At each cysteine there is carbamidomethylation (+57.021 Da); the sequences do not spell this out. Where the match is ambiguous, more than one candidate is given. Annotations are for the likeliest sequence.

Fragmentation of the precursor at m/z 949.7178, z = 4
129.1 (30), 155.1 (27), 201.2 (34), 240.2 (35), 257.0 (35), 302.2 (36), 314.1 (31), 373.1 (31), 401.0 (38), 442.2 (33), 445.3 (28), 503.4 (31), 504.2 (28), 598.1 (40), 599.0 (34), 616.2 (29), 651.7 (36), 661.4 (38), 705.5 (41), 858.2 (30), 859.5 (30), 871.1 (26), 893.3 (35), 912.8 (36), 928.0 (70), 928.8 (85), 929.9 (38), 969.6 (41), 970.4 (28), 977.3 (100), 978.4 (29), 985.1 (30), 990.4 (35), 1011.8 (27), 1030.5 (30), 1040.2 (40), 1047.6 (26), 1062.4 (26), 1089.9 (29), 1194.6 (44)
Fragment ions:
m/z 129.1: y1-18
m/z 445.3: y4
m/z 598.1: y13^2+
m/z 893.3: b8
m/z 912.8: y9
m/z 969.6: y10
m/z 970.4: y10 isotope
m/z 977.3: y19^2+ or y20-98^2+
m/z 1062.4: b19^2+
m/z 1194.6: y13
Likeliest peptide: SSM(ox)SLENQNAIGQQQIPLS(ph)RVGS(ph)PGAGGPLTVQGLK
How sure: weak
Competing matches: none in contention

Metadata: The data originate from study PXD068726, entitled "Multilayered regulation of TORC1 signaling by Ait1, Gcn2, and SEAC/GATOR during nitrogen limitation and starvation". Species: Saccharomyces cerevisiae. Peptides were produced with trypsin as the protease. Instrument | Orbitrap Fusion Lumos. MS2 resolution: low (0.5 m/z tolerance).